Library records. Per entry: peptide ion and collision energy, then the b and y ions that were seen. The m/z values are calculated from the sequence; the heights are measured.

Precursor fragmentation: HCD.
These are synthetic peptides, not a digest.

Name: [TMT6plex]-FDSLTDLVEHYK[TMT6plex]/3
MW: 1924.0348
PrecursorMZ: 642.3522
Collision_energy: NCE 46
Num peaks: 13
338.70 10 y3^2
376.28 77 y1
377.24 16 b1
492.27 43 b2
539.34 73 y2
579.30 54 b3
676.40 19 y3
692.38 21 b4
793.43 10 b5
805.44 8 y4
908.46 100 b6
1021.54 10 b7
1249.65 3 b9

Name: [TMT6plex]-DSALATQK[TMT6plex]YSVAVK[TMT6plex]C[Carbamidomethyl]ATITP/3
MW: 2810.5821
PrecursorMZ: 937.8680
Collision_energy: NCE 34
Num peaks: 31
116.07 42 y1
217.12 58 y2
345.20 92 b1
432.23 33 b2
503.27 50 b3
616.35 63 b4
637.38 100 b8^2
687.39 46 b5
688.39 17 y11^2
718.91 58 b9^2
762.43 87 b10^2
788.44 25 b6
811.96 75 b11^2
847.48 100 b12^2
897.01 42 b13^2
916.49 25 b7
948.56 12 y13^2
1019.58 21 y7
1063.11 8 y15^2
1075.64 12 b14^2
1098.63 8 y16^2
1118.64 17 y8
1155.17 17 y17^2
1155.66 21 b15^2
1189.68 21 y9
1191.18 8 b16^2
1234.20 12 y19^2
1241.70 17 b17^2
1298.24 8 b18^2
1375.78 8 y11
1538.84 8 y12

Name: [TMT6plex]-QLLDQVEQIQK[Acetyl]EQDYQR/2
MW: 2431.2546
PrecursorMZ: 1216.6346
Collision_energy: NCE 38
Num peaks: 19
175.12 24 y1
303.18 6 y2
358.23 100 b1
466.24 63 y3
471.31 54 b2
581.27 9 y4
584.40 28 b3
699.42 74 b4
709.33 17 y5
827.48 33 b5
838.37 6 y6
926.55 12 b6
1008.47 6 y7
1055.59 10 b7
1136.53 6 y8
1183.65 8 b8
1249.62 5 y9
1296.74 4 b9
1377.68 5 y10

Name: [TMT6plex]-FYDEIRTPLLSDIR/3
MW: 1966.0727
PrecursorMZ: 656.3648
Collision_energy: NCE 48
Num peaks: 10
175.12 51 y1
288.20 100 y2
377.24 10 b1
527.28 2 b6^2
540.30 3 b2
603.35 2 y5
655.33 14 b3
784.37 8 b4
813.48 2 y7
897.46 2 b5

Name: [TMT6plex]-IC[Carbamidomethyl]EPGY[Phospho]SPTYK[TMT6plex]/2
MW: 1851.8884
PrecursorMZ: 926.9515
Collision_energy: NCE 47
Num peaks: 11
343.25 100 b1
376.28 65 y1
503.28 82 b2
539.34 38 y2
632.33 53 b3
640.39 8 y3
729.38 6 b4
737.44 36 y4
786.40 15 b5
824.47 10 y5
1029.43 4 b6

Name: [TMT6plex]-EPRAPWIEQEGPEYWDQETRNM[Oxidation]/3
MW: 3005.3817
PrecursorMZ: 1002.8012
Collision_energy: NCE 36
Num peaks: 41
166.05 6 y1
280.10 8 y2
306.69 33 b3^2
342.21 8 b4^2
359.21 100 b1
390.73 4 b5^2
436.20 6 y3
456.27 2 b2
483.77 32 b6^2
537.24 27 y4
540.31 32 b7^2
548.23 2 y8^2
604.83 87 b8^2
612.37 9 b3
666.29 4 y5
668.86 72 b9^2
683.40 9 b4
733.39 91 b10^2
742.81 3 y11^2
761.90 61 b11^2
780.46 2 b5
794.35 28 y6
810.42 8 b12^2
874.94 64 b13^2
909.37 19 y7
956.48 26 b14^2
966.54 12 b6
1049.52 6 b15^2
1079.62 13 b7
1095.45 14 y8
1107.03 32 b16^2
1171.06 4 b17^2
1208.66 14 b8
1235.58 3 b18^2
1258.52 7 y9
1324.60 4 y21^2
1336.72 5 b9
1465.76 5 b10
1484.61 3 y11
1522.79 5 b11
1541.63 2 y12

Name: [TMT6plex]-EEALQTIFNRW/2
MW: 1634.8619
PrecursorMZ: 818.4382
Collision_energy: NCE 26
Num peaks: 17
359.21 30 b1
475.24 10 y3
488.26 44 b2
559.29 25 b3
622.31 19 y4
672.38 44 b4
716.39 100 b10^2
800.44 37 b5
836.44 34 y6
901.48 29 b6
964.50 30 y7
1014.57 35 b7
1077.58 27 y8
1148.62 52 y9
1161.64 23 b8
1275.68 11 b9
1277.66 44 y10

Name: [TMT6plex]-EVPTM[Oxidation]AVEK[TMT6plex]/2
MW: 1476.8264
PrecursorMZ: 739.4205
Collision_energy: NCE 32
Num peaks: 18
359.21 61 b1
376.28 23 y1
458.28 100 b2
505.32 17 y2
510.78 7 y7^2
555.33 3 b3
560.32 6 y8^2
604.39 9 y3
656.38 5 b4
675.42 10 y4
803.42 2 b5
822.46 2 y5
874.45 3 b6
923.51 1 y6
973.52 4 b7
1020.56 33 y7
1102.57 4 b8
1119.63 5 y8